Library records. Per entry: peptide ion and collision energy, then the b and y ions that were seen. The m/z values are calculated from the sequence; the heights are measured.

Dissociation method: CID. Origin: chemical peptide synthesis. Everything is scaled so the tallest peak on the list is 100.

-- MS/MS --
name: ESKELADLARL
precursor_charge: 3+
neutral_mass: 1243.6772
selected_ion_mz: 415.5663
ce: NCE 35
ProductMz | I(rel) | label
----- | ----- | -----
132.102 | 2 | y1
236.666 | 20 | y4^2
237.613 | 4 | b4^2
288.203 | 17 | y2
294.179 | 52 | y5^2
329.674 | 12 | b6^2
359.240 | 100 | y3
387.187 | 2 | b7^2
443.729 | 4 | b8^2
472.324 | 31 | y4
514.809 | 2 | y9^2
557.299 | 3 | b10^2
587.304 | 53 | b5
658.341 | 4 | b6

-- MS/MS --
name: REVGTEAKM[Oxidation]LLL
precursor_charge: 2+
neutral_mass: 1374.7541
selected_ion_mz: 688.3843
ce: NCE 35
ProductMz | I(rel) | label
----- | ----- | -----
286.151 | 10 | b2
385.219 | 13 | b3
442.241 | 6 | b4
505.305 | 6 | y4
509.753 | 10 | b9^2
543.289 | 23 | b5
566.295 | 45 | b10^2
622.837 | 100 | b11^2
633.400 | 6 | y5
672.331 | 48 | b6
704.438 | 6 | y6
743.368 | 61 | b7
871.463 | 58 | b8
1018.499 | 6 | b9

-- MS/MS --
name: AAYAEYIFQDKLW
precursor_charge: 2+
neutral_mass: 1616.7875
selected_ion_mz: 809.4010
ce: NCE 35
ProductMz | I(rel) | label
----- | ----- | -----
318.181 | 10 | y2
377.182 | 3 | b4
446.276 | 4 | y3
475.261 | 1 | y7^2
506.225 | 11 | b5
556.792 | 2 | y8^2
561.303 | 12 | y4
621.314 | 3 | y9^2
650.814 | 26 | b11^2
656.832 | 4 | y10^2
669.288 | 24 | b6
689.362 | 18 | y5
707.356 | 60 | b12^2
738.364 | 19 | y11^2
773.882 | 10 | y12^2
782.372 | 69 | b7
836.430 | 28 | y6
929.440 | 15 | b8
949.514 | 9 | y7
1057.499 | 10 | b9
1112.578 | 6 | y8
1172.526 | 9 | b10
1241.620 | 5 | y9
1300.621 | 40 | b11
1312.657 | 2 | y10
1413.705 | 100 | b12

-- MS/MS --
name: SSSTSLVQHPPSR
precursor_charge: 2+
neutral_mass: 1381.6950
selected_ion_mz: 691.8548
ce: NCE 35
ProductMz | I(rel) | label
----- | ----- | -----
262.151 | 2 | y2
359.204 | 4 | y3
450.183 | 1 | b5
456.257 | 100 | y4
510.783 | 3 | y9^2
561.283 | 2 | b11^2
563.267 | 3 | b6
593.315 | 26 | y5
604.823 | 11 | y11^2
648.339 | 3 | y12^2
662.336 | 5 | b7
721.374 | 25 | y6
790.394 | 2 | b8
820.442 | 21 | y7
927.453 | 63 | b9
933.526 | 7 | y8
1020.559 | 9 | y9
1024.506 | 4 | b10
1121.559 | 3 | b11
1208.591 | 2 | b12

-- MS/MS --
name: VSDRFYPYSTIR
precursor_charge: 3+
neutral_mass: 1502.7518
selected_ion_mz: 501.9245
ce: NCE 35
ProductMz | I(rel) | label
----- | ----- | -----
175.119 | 3 | y1
187.108 | 5 | b2
229.622 | 2 | b4^2
238.645 | 1 | y4^2
288.203 | 4 | y2
303.156 | 2 | b5^2
368.703 | 100 | y6^2
384.687 | 32 | b6^2
389.251 | 11 | y3
433.214 | 36 | b7^2
450.235 | 8 | y7^2
458.236 | 5 | b4
476.283 | 63 | y4
514.745 | 24 | b8^2
523.769 | 1 | y8^2
558.261 | 6 | b9^2
601.819 | 8 | y9^2
605.304 | 2 | b5
608.785 | 1 | b10^2
639.346 | 23 | y5
659.333 | 26 | y10^2
702.849 | 33 | y11^2
736.399 | 46 | y6
768.367 | 60 | b6
899.462 | 1 | y7
1028.484 | 1 | b8

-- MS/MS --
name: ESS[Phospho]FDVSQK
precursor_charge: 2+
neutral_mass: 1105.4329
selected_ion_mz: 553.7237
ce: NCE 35
ProductMz | I(rel) | label
----- | ----- | -----
217.082 | 1 | b2
275.171 | 5 | y2
362.203 | 100 | y3
445.686 | 2 | y7^2
461.272 | 17 | y4
489.202 | 1 | y8^2
531.149 | 3 | b4
576.299 | 30 | y5
646.176 | 2 | b5
723.367 | 4 | y6
745.244 | 1 | b6
890.366 | 4 | y7

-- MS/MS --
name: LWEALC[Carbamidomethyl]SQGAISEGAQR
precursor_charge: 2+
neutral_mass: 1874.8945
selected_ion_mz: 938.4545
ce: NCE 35
ProductMz | I(rel) | label
----- | ----- | -----
300.171 | 5 | b2
374.215 | 2 | y3
429.213 | 5 | b3
431.236 | 24 | y4
500.250 | 7 | b4
560.279 | 22 | y5
613.334 | 17 | b5
632.291 | 2 | y12^2
647.311 | 100 | y6
688.833 | 5 | y13^2
724.352 | 7 | y14^2
760.395 | 44 | y7
773.365 | 15 | b6
788.873 | 12 | y15^2
831.432 | 27 | y8
860.397 | 10 | b7
881.912 | 10 | y16^2
888.453 | 61 | y9
988.456 | 24 | b8
1016.512 | 20 | y10
1045.477 | 29 | b9
1103.544 | 37 | y11
1116.514 | 32 | b10
1229.598 | 66 | b11
1263.575 | 56 | y12
1316.630 | 15 | b12
1376.659 | 17 | y13
1445.673 | 15 | b13
1447.696 | 20 | y14
1502.694 | 2 | b14
1573.732 | 7 | b15
1576.738 | 5 | y15
1701.790 | 10 | b16

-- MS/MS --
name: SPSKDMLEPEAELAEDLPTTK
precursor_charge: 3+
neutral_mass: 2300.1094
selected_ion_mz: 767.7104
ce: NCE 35
ProductMz | I(rel) | label
----- | ----- | -----
444.710 | 1 | b8^2
446.261 | 46 | y4
494.271 | 2 | y9^2
557.758 | 2 | b10^2
558.793 | 2 | y10^2
559.345 | 8 | y5
593.276 | 3 | b11^2
594.311 | 5 | y11^2
646.286 | 2 | b6
657.798 | 11 | b12^2
658.833 | 2 | y12^2
674.372 | 10 | y6
707.359 | 9 | y13^2
714.340 | 23 | b13^2
749.858 | 10 | b14^2
759.371 | 5 | b7
803.415 | 21 | y7
814.380 | 11 | b15^2
871.893 | 18 | b16^2
874.452 | 22 | y8
888.413 | 15 | b8
928.435 | 100 | b17^2
976.961 | 3 | b18^2
987.536 | 6 | y9
1027.485 | 3 | b19^2
1078.009 | 7 | b20^2
1114.509 | 1 | b10
1116.578 | 4 | y10
1185.546 | 1 | b11
1187.615 | 1 | y11
1314.588 | 1 | b12

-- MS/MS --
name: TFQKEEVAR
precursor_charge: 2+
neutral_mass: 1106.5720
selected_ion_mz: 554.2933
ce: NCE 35
ProductMz | I(rel) | label
----- | ----- | -----
175.119 | 8 | y1
246.156 | 12 | y2
249.123 | 18 | b2
345.224 | 21 | y3
366.206 | 2 | y6^2
377.182 | 12 | b3
430.235 | 28 | y7^2
431.719 | 2 | b7^2
467.237 | 2 | b8^2
474.267 | 36 | y4
503.769 | 30 | y8^2
505.277 | 9 | b4
603.310 | 96 | y5
634.320 | 14 | b5
731.405 | 100 | y6
763.362 | 10 | b6
859.463 | 51 | y7
862.430 | 7 | b7
933.468 | 8 | b8

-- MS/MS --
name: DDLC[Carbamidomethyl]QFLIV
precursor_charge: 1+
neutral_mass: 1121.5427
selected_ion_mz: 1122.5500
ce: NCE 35
ProductMz | I(rel) | label
----- | ----- | -----
632.234 | 2 | b5
779.412 | 9 | y6
892.496 | 36 | y7
1005.471 | 100 | b8

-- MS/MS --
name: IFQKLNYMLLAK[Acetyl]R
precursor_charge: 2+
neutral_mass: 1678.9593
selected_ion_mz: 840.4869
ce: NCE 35
ProductMz | I(rel) | label
----- | ----- | -----
261.160 | 3 | b2
345.224 | 8 | y2
387.239 | 1 | y6^2
389.218 | 12 | b3
416.262 | 22 | y3
517.313 | 11 | b4
529.346 | 30 | y4
630.397 | 28 | b5
642.430 | 25 | y5
646.381 | 25 | y10^2
668.378 | 1 | b11^2
710.411 | 23 | y11^2
744.440 | 16 | b6
753.431 | 1 | b12^2
773.470 | 38 | y6
783.945 | 21 | y12^2
907.504 | 15 | b7
936.534 | 35 | y7
1038.544 | 13 | b8
1050.576 | 100 | y8
1151.628 | 14 | b9
1163.661 | 94 | y9
1264.712 | 22 | b10
1291.755 | 26 | y10
1335.749 | 8 | b11
1419.814 | 7 | y11
1505.855 | 10 | b12

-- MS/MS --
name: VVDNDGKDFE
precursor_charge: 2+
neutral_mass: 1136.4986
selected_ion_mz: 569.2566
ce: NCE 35
ProductMz | I(rel) | label
----- | ----- | -----
199.144 | 18 | b2
295.129 | 6 | y2
314.171 | 7 | b3
410.156 | 3 | y3
422.196 | 2 | b8^2
428.214 | 3 | b4
470.188 | 4 | y8^2
495.730 | 12 | b9^2
519.722 | 10 | y9^2
538.251 | 7 | y4
543.241 | 17 | b5
595.272 | 21 | y5
710.299 | 12 | y6
728.357 | 5 | b7
824.342 | 16 | y7
843.384 | 10 | b8
939.369 | 100 | y8
990.453 | 30 | b9
1038.438 | 4 | y9

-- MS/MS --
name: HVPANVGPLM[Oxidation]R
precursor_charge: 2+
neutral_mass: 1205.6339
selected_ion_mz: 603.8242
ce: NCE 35
ProductMz | I(rel) | label
----- | ----- | -----
237.135 | 37 | b2
485.761 | 7 | y9^2
535.295 | 4 | y10^2
589.313 | 3 | y5
618.336 | 1 | b6
970.514 | 100 | y9

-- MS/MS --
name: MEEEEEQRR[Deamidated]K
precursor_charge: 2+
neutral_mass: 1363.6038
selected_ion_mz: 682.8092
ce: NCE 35
ProductMz | I(rel) | label
----- | ----- | -----
261.090 | 22 | b2
304.198 | 21 | y2
359.204 | 6 | y5^2
390.133 | 8 | b3
423.725 | 28 | y6^2
460.299 | 20 | y3
488.246 | 57 | y7^2
519.176 | 35 | b4
531.214 | 14 | b8^2
552.768 | 100 | y8^2
588.358 | 68 | y4
609.756 | 31 | b9^2
617.289 | 37 | y9^2
648.218 | 9 | b5
717.400 | 24 | y5
777.261 | 23 | b6
846.443 | 24 | y6
905.319 | 56 | b7
975.485 | 20 | y7
1061.420 | 27 | b8
1104.528 | 17 | y8
1218.505 | 24 | b9
1233.571 | 5 | y9